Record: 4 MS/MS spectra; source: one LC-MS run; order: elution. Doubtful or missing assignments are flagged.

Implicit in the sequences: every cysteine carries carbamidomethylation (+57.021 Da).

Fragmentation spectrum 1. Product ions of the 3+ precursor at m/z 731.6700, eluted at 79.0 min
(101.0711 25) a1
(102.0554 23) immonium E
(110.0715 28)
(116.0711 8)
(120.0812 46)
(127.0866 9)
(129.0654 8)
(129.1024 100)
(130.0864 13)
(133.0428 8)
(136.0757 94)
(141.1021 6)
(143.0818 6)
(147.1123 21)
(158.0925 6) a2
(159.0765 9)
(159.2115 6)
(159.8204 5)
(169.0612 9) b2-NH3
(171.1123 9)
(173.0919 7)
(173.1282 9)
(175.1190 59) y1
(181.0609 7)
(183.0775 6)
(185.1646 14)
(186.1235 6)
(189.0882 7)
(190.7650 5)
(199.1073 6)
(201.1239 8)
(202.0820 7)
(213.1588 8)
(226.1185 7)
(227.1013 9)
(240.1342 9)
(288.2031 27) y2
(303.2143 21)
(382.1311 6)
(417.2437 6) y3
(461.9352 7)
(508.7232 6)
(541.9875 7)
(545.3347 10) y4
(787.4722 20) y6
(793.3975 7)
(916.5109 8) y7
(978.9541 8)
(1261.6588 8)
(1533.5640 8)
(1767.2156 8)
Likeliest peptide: QGEDNSTAQDTEELEKEIR selected as M+1, probability 0.85
Formula: C87H142N26O40 | Share of listed intensity explained: 25% | Taxon: Homo sapiens | Observed mass: 2191.988 Da (M+1 peak)

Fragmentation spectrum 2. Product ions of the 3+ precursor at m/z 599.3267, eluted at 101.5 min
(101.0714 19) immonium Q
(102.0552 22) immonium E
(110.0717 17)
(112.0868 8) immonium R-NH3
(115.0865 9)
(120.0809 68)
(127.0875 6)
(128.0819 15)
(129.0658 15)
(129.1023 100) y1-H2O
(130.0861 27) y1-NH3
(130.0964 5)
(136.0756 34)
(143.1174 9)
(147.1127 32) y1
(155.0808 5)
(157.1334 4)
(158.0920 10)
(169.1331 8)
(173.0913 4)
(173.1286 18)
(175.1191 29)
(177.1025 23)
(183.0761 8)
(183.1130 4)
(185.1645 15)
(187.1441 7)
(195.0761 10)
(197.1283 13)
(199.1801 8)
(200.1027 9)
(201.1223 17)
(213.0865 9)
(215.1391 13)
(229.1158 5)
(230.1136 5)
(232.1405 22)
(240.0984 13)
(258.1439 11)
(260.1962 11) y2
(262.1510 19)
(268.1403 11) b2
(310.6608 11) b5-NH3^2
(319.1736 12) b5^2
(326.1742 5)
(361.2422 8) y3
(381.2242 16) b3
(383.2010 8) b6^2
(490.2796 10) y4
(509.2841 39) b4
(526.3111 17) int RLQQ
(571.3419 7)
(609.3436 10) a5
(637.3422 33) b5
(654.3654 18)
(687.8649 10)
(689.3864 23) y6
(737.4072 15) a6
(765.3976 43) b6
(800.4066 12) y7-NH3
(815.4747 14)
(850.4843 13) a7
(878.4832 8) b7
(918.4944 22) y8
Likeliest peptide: (-17.03)-QRLQQQLTQAQETLK, probability 0.99
Formula: C76H130N24O26 | Precursor error: -0.3 ppm | Share of listed intensity explained: 50% | Taxon: Homo sapiens | Observed mass: 1794.958 Da

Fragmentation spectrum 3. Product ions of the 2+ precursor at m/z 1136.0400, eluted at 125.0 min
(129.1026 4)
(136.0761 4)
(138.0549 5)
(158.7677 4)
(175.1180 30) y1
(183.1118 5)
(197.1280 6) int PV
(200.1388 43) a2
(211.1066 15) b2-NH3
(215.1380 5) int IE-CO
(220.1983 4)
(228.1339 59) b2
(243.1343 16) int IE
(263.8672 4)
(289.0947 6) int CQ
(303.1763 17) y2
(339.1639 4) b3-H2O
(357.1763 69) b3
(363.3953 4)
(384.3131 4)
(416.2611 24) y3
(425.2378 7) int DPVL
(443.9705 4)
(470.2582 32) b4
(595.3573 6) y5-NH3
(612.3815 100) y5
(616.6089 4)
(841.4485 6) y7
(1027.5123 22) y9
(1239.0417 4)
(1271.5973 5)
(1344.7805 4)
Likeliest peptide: NIELICQENEGENDPVLQR selected as M+1, probability 0.80 / NIELICQEN(+0.98)EGENDPVLQR, probability 0.10
Either deamidation, or the instrument picked a heavier isotope.
Taxon: Homo sapiens | Observed mass: 2270.065 Da (M+1 peak)

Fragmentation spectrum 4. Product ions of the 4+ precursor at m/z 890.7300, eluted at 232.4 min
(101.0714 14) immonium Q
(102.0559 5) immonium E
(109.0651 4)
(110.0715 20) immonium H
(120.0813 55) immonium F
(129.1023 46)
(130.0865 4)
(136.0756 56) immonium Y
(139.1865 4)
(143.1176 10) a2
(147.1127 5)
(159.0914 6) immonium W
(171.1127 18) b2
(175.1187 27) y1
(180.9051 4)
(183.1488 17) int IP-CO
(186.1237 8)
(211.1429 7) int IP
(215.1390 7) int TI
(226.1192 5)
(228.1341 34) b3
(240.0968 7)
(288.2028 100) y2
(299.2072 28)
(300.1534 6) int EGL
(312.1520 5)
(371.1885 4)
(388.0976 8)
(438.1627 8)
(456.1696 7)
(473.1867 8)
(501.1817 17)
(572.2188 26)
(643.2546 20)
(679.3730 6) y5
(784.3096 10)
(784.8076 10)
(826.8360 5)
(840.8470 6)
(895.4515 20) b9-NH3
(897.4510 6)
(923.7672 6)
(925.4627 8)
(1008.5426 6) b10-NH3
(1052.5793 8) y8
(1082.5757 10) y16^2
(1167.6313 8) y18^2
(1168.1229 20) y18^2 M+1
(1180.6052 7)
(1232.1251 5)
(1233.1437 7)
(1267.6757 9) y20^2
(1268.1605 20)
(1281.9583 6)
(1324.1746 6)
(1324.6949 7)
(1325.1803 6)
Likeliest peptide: IGGVQQDTILAEGLHFRIPWFQYPIIYDIR selected as M+1, probability 0.85
Formula: C169H252N42O43 | Share of listed intensity explained: 58% | Taxon: Homo sapiens | Observed mass: 3558.891 Da (M+1 peak)

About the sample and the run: The sample was prepared from Homo sapiens. Experimental condition: material: fibroblast cells; treatment: interleukin 1-beta; extract: nuclear protein fraction; method: data-dependent LC-MS/MS, Q Exactive, label-free. Peptides were generated by digestion with trypsin. Acquired with HCD fragmentation.